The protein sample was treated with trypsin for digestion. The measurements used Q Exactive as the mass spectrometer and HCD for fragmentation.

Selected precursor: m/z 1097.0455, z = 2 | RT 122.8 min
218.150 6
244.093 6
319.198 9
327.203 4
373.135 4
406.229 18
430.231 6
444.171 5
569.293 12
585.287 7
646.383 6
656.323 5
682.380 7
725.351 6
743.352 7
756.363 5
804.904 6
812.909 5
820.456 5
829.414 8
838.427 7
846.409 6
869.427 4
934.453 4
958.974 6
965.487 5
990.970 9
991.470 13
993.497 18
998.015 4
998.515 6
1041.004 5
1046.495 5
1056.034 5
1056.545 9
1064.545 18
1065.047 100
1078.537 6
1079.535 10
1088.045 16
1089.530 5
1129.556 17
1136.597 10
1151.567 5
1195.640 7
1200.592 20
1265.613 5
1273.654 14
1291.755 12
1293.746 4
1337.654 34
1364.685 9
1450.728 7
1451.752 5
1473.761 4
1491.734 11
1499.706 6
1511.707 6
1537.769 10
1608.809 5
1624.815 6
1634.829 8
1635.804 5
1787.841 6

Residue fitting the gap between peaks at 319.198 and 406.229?
Observed 87.031, residue mass 87.032, matched to serine (S).

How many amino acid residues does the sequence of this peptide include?
20 amino acid residues.

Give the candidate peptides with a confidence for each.
  IVNEEASLHASNVM[Oxidation]LYSTAK | firm, 99%

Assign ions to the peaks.
218.15 y2 | 319.20 y3 | 406.23 y4 | 569.29 y5 | 682.38 y6 | 829.41 y7 | 1129.56 y10 | 1200.59 y11 | 1337.65 y12 | 1450.73 y13 | 1537.77 y14 | 1608.81 y15 | 804.90 y15^2 | 869.43 y16^2 | 990.97 y18^2 | 327.20 b3 | 585.29 b5 | 656.32 b6 | 743.35 b7 | 993.50 b9 | 1064.55 b10 | 1151.57 b11 | 1265.61 b12 | 1364.69 b13 | 1511.71 b14 | 756.36 b14^2 | 1624.82 b15 | 812.91 b15^2 | 1787.84 b16 | 1136.60 y11-64 | 1273.65 y12-64 | 1473.76 y14-64 | 958.97 y18-64^2 | 725.35 b7-18 | 838.43 b8-18 | 1065.05 parent-64^2 | 1088.05 parent-18^2 | 244.09 int NE | 373.14 int NEE | 444.17 int NEEA | 991.47 y18^2 13C

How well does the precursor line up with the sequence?
Theory gives m/z 1097.0464; the error is then -0.9 ppm.

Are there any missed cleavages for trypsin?
No, none.